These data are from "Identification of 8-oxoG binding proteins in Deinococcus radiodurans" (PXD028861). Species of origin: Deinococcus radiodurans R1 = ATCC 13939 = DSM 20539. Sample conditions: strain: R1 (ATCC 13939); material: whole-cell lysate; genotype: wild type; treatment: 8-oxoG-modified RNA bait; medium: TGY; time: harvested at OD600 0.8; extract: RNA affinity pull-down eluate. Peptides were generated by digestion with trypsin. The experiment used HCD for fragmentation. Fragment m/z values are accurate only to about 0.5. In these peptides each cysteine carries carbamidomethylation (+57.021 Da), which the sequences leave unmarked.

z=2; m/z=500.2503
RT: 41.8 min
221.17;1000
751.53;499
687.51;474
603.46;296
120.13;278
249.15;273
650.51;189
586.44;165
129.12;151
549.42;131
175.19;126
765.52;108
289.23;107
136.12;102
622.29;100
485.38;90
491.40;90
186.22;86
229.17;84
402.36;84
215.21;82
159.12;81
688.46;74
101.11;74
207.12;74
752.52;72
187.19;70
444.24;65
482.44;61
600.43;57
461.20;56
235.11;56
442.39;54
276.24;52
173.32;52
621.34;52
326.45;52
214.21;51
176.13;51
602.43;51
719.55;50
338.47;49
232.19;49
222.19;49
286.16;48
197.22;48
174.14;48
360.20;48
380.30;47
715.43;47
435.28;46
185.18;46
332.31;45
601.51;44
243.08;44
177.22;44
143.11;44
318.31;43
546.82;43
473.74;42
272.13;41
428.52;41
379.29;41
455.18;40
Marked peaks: 175.19 (y1 +R); 232.19 (y2 +G); 289.23 (y3 +G); 402.36 (y4 +L); 549.42 (y5 +M[+15.9949]); 650.51 (y6 +T); 751.53 (y7 +T); 249.15 (b2 +TF); 214.21 (y2-18); 215.21 (y2-17); 332.31 (b3-18); 221.17 (a2); 491.40 (prec-18^2+); 120.13 (F immonium); 752.52 (y7 13C)
Likeliest peptide: TFTTM[+15.9949]LGGR
Match confidence: 99%
Lower-ranked matches: none in contention
Modifications: oxidation on M5
Chemical formula: C42H70N12O14S
Monoisotopic mass: 998.4855 Da
Share of listed intensity explained: 45%
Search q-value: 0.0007
From protein: Polyribonucleotide nucleotidyltransferase (pnp, Q9RSR1)
Residues: 5-13
Species: Deinococcus radiodurans
Residues whose order the peaks leave open: T1-F2